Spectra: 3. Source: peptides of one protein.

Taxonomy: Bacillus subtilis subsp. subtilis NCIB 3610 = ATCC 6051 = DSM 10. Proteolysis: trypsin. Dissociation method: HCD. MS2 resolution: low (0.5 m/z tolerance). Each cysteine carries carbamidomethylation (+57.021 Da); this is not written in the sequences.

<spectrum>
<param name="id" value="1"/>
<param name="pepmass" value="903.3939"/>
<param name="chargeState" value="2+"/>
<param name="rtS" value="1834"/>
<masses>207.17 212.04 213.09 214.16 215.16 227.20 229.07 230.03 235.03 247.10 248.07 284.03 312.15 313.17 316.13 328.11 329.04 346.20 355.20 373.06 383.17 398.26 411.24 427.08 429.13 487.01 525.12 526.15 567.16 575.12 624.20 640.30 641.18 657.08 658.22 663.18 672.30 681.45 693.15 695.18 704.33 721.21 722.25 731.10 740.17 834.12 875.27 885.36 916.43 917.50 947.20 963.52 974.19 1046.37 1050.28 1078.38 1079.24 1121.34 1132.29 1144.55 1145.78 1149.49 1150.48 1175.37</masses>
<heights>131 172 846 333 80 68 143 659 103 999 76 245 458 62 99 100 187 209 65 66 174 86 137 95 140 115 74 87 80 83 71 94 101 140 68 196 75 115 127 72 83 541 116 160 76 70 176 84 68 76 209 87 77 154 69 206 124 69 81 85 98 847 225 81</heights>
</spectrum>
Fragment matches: y(2) +NN = 247.10; y(3) +V = 346.20; y(6) +PDV = 657.08; b(3) +DAE = 316.13; b(4) +G = 373.06; b(5) +N = 487.01; b(7) +PH = 721.21; b(9) +PE = 947.20; b(10) +M = 1078.38; b(11) +A = 1149.49; b(13)++ +PD = 681.45; y(2)-H2O = 229.07; y(2)-NH3 = 230.03; y(3)-H2O = 328.11; y(3)-NH3 = 329.04; y(4)-H2O = 427.08; y(6)-NH3 = 640.30; b(4)-H2O = 355.20; b(6)-NH3 = 567.16; b(7)-NH3 = 704.33; b(11)-NH3 = 1132.29; a(7) = 693.15; a(10) = 1050.28; a(11) = 1121.34; y(6) M+1 = 658.22; b(7) M+1 = 722.25; b(10) M+1 = 1079.24; b(11) M+1 = 1150.48
Top candidate: DAEGNPHPEMAPDVVNN - confident

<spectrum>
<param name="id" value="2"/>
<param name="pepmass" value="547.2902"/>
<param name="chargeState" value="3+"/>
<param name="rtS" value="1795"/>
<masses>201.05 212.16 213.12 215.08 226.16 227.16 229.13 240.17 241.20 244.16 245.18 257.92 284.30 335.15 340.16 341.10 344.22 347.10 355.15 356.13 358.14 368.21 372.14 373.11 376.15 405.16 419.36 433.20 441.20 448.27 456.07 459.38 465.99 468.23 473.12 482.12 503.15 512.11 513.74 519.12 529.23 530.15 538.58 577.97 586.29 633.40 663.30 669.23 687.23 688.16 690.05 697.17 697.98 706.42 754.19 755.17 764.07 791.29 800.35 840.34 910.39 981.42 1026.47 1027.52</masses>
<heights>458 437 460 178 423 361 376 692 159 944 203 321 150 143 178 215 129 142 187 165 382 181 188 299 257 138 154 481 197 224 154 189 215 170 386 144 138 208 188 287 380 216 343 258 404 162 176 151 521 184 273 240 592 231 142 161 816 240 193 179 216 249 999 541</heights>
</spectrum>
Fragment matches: y(2) +PK = 244.16; y(3) +N = 358.14; y(4) +D = 473.12; y(5) +L = 586.29; y(6) +T = 687.23; y(6)++ = 344.22; y(7) +L = 800.35; y(9) +PE = 1026.47; y(9)++ = 513.74; y(10)++ +K = 577.97; y(12)++ +QE = 706.42; y(13)++ +D = 764.07; b(2) +LD = 229.13; b(7) = 840.34; y(2)-H2O = 226.16; y(3)-NH3 = 341.10; a(2) = 201.05; y(3)-H2O or b(3)-NH3 = 340.16; b(8)-H2O++ or b(4)-H2O = 468.23; y(6) M+1 = 688.16; y(9) M+1 = 1027.52
Top candidate: LDQEKPELTLDNPK - confident

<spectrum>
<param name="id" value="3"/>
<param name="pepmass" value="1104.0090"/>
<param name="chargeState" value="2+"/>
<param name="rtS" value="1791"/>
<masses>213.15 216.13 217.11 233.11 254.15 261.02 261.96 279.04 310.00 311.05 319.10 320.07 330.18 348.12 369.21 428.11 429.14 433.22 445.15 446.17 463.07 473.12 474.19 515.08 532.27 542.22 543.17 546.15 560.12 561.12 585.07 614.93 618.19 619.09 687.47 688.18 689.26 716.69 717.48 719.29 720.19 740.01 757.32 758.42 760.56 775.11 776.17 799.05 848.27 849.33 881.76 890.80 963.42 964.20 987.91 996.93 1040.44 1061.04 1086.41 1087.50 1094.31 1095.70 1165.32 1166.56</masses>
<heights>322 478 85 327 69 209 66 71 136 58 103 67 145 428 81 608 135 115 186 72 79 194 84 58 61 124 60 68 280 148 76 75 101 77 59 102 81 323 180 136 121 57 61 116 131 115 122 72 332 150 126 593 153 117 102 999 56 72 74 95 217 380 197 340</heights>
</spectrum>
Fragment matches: y(3) +SGR = 319.10; y(4) +N = 433.22; y(6) +GQ = 618.19; y(7) +T = 719.29; y(8) +E = 848.27; y(9) +D = 963.42; y(10) +M = 1094.31; y(11) +A = 1165.32; y(14)++ +PGL = 716.69; y(15)++ +S = 760.56; y(17)++ +PY = 890.80; y(19)++ +PD = 996.93; b(2) +SK = 216.13; b(4) +PD = 428.11; b(6) +PY = 688.18; b(7) +S = 775.11; b(7)-H2O = 757.32; b(7)-NH3 = 758.42; b(4) M+1 = 429.14; y(8) M+1 = 849.33
Top candidate: SKPDPYSPGLAMDETGQNSGR - confident

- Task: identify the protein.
  Bacillopeptidase F (bpr, P16397).

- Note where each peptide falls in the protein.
  DAEGNPHPEMAPDVVNN (329-345), SKPDPYSPGLAMDETGQNSGR (1105-1125), LDQEKPELTLDNPK (1239-1252).

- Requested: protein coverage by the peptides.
  52 of 1433 residues covered (4%).